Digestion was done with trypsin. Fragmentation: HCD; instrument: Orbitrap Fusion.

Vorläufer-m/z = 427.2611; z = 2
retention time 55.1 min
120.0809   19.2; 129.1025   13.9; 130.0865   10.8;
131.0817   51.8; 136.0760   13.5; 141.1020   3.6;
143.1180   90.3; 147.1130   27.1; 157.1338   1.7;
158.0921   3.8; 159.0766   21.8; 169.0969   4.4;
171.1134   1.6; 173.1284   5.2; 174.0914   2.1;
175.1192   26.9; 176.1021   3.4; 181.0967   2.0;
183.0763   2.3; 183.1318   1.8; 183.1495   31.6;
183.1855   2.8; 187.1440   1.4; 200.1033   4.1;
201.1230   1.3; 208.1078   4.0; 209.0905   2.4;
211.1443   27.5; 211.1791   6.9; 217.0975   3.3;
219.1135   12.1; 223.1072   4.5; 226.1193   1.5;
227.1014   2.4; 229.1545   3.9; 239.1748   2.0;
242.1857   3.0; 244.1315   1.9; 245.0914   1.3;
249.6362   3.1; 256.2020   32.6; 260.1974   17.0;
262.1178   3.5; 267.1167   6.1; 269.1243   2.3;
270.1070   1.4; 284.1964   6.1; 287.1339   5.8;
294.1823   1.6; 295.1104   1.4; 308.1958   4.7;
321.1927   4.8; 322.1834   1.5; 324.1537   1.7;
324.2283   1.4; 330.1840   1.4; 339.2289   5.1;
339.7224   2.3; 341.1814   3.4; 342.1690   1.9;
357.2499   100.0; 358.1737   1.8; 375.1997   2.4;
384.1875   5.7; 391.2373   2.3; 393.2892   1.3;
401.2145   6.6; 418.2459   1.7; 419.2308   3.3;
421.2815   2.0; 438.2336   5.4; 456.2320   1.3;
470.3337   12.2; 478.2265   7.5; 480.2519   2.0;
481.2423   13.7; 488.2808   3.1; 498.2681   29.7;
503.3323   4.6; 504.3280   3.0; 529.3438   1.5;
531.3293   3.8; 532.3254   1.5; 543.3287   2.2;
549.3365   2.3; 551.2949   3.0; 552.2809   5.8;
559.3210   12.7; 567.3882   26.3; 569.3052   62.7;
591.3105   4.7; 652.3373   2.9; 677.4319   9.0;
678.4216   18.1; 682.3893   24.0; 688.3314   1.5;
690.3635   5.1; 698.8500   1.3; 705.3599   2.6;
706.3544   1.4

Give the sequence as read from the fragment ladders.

The 2+ precursor at m/z 427.2611 corresponds to a neutral mass of 852.508 Da.

y series, read from the C-terminus, beginning at water plus a proton (19.018):
y1 147.1130: +128.0952 = K
y2 260.1974: +113.0844 = L/I
y3 357.2499: +97.0525 = P
y4 470.3337: +113.0838 = L/I
y5 567.3882: +97.0545 = P
Delta mass, final y ion to intact peptide (MH+): 286.13 = residues left unassigned

Starting from a proton (1.007), the b series reads from the N-terminus:
b2 159.0766: +158.0693 = possibly A + S, or G + T (order not shown)
b3 287.1339: +128.0573 = Q
b4 384.1875: +97.0536 = P

Partial sequence: [gap 158.0693]QPLPLK. Each L may be isoleucine.

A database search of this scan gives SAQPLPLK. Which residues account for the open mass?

158.0693 = SA (calculated 158.069)
Peptide mass: 852.507 Da (calculated).

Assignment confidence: 99%
Explained peaks: 129.1025 is y1-H2O | 130.0865 is y1-NH3 | 131.0817 is a2 | 147.1130 is y1 | 159.0766 is b2 | 242.1857 is y2-H2O | 260.1974 is y2 | 269.1243 is b3-H2O | 270.1070 is b3-NH3 | 284.1964 is y5(2+) | 287.1339 is b3 | 308.1958 is internal PLP | 324.2283 is internal LPL | 357.2499 is y3 | 384.1875 is b4 | 421.2815 is internal PLPL | 470.3337 is y4 | 567.3882 is y5 | 678.4216 is y6-NH3